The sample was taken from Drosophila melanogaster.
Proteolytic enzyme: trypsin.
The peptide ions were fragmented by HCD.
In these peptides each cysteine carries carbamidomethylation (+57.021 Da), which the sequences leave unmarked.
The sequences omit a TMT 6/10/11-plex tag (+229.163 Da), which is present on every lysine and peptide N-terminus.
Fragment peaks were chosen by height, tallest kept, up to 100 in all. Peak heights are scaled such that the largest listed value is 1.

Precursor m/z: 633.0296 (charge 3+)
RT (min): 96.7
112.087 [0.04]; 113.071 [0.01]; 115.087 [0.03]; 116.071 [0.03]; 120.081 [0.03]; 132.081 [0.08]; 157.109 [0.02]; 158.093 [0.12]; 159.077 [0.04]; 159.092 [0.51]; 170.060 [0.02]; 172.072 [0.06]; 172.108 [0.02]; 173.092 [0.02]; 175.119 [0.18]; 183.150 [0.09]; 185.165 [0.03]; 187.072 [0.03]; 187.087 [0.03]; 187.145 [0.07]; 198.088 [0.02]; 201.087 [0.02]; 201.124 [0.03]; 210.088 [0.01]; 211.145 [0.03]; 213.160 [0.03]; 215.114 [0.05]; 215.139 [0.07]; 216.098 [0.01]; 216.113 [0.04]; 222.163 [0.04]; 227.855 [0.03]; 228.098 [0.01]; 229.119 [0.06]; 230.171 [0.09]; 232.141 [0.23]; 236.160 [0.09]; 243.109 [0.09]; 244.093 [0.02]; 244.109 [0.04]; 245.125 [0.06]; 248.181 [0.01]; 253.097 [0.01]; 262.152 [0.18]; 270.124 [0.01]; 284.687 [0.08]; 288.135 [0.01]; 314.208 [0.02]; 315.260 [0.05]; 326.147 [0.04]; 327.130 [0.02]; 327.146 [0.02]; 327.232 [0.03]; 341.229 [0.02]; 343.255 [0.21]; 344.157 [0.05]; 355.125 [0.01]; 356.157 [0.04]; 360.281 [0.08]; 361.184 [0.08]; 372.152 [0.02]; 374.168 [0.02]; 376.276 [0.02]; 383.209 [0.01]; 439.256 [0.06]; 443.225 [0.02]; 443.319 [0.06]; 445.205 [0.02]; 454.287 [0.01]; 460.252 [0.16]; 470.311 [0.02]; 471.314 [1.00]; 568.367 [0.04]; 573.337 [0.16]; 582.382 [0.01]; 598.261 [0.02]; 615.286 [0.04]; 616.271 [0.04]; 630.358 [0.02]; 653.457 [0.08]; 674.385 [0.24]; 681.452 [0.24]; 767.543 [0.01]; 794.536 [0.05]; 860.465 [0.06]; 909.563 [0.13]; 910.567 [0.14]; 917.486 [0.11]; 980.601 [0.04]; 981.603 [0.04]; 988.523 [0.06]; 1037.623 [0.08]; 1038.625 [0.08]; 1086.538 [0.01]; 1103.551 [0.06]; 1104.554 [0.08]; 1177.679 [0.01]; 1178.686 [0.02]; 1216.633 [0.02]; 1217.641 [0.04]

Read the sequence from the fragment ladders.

Precursor at m/z 633.0296 and 3+, hence neutral mass 1896.067 Da.

With water plus a proton (19.018) as the starting point, the y ladder from the C-terminus reads:
y1 175.119: +156.101 = R
y2 232.141: +57.022 = G
y3 361.184: +129.043 = E
y4 460.252: +99.068 = V
y5 573.337: +113.085 = L/I
y6 674.385: +101.048 = T
y7 860.465: +186.080 = W
y8 917.486: +57.021 = G
y9 988.523: +71.037 = A
y10 1103.551: +115.028 = D
y11 1216.633: +113.082 = L/I
Between the last y ion and the whole peptide (MH+): 680.44 = residues left unassigned

Reading from the N-terminal end, the b series starts at a proton (1.007):
b1 343.255: +342.248 = L/I with the terminal +229.16
b2 471.314: +128.059 = Q
b3 568.367: +97.053 = P
b4 681.452: +113.085 = L/I
b5 794.536: +113.084 = L/I
b6 909.563: +115.027 = D
b7 980.601: +71.038 = A
b8 1037.623: +57.022 = G

The peptide that matches is LQPLLDAGWTLVEGR, with a calculated mass of 1896.067 Da. The steps do not tell L from I, so the letters chosen there are not shown by the ladders.

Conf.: 0.99
Matched peaks:
m/z 112.087: imm(R-NH3)
m/z 157.109: y1-H2O
m/z 158.093: y1-NH3
m/z 159.077: DA-CO internal
m/z 159.092: imm(W)
m/z 175.119: y1
m/z 183.150: PL-CO internal
m/z 185.165: LV-CO internal
m/z 187.072: DA internal
m/z 187.145: TL-CO internal
m/z 201.124: LD-CO internal
m/z 211.145: PL internal
m/z 213.160: LV internal
m/z 215.114: y2-NH3
m/z 215.139: TL internal
m/z 216.113: GW-CO internal
m/z 229.119: LD internal
m/z 230.171: cleaved tag
m/z 232.141: y2
m/z 244.093: DAG internal
m/z 244.109: GW internal
m/z 270.124: WT-H2O internal
m/z 288.135: WT internal
m/z 314.208: TLV internal
m/z 315.260: a1
m/z 343.255: b1
m/z 344.157: y3-NH3
m/z 361.184: y3
m/z 439.256: PLLD internal
m/z 443.225: y4-NH3
m/z 443.319: a2
m/z 454.287: b2-NH3
m/z 460.252: y4
m/z 471.314: b2
m/z 568.367: b3
m/z 573.337: y5
m/z 653.457: a4
m/z 674.385: y6
m/z 681.452: b4
m/z 794.536: b5
m/z 860.465: y7
m/z 909.563: b6
m/z 910.567: b6 isotope
m/z 917.486: y8
m/z 980.601: b7
m/z 981.603: b7 isotope
m/z 988.523: y9
m/z 1037.623: b8
m/z 1038.625: b8 isotope
m/z 1103.551: y10
m/z 1104.554: y10 isotope
m/z 1216.633: y11